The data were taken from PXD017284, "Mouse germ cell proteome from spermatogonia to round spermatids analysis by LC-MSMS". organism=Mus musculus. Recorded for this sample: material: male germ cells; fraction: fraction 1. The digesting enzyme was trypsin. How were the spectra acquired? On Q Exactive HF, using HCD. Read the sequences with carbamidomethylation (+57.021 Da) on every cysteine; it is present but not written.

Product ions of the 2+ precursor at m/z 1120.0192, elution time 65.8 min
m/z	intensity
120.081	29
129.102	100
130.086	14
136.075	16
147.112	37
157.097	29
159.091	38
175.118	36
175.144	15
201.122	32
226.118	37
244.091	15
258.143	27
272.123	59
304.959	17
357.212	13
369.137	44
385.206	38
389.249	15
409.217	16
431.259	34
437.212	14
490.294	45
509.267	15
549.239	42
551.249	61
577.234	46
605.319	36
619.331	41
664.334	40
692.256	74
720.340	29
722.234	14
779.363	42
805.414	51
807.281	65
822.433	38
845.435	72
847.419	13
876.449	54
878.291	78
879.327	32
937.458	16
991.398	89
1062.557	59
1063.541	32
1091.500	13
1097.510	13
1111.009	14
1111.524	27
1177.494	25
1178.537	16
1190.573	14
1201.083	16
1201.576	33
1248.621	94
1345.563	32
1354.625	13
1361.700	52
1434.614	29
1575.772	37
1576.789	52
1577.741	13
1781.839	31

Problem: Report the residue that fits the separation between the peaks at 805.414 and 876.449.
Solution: Spacing 71.035 -> alanine (A), residue mass 71.037.

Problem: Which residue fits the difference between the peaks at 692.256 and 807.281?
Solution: Taking the difference yields 115.025, in agreement with aspartate (D), residue mass 115.027.

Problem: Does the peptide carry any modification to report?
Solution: Yes. What should be reported: cyclisation to pyroglutamate on the N-terminus.

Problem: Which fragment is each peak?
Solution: 147.112 [y(1) +K]; 389.249 [y(3) +NK]; 490.294 [y(4) +T]; 619.331 [y(5) +E]; 805.414 [y(6) +W]; 876.449 [y(7) +A]; 1062.557 [y(9) +SV]; 1248.621 [y(10) +W]; 1361.700 [y(11) +I]; 369.137 [b(3) +[Gln->pyro-Glu]-QEQ]; 577.234 [b(5) +AH]; 692.256 [b(6) +D]; 807.281 [b(7) +D]; 991.398 [b(9) +AI]; 1177.494 [b(10) +W]; 1434.614 [b(13) +SVA]; 129.102 [y(1)-H2O]; 130.086 [y(1)-NH3]; 1781.839 [y(15)-H2O]; 1345.563 [b(12)-H2O]; 549.239 [a(5)]; 1111.009 [parent-H2O(2+)]; 1111.524 [parent-NH3(2+)]; 258.143 [internal SVA]; 159.091 [Imm-W]

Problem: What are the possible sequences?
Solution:
1. [Gln->pyro-Glu]-QEQAHDDAIWSVAWETNKK, probability 99%

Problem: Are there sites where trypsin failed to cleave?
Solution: No cut occurred after K18, so the count is 1.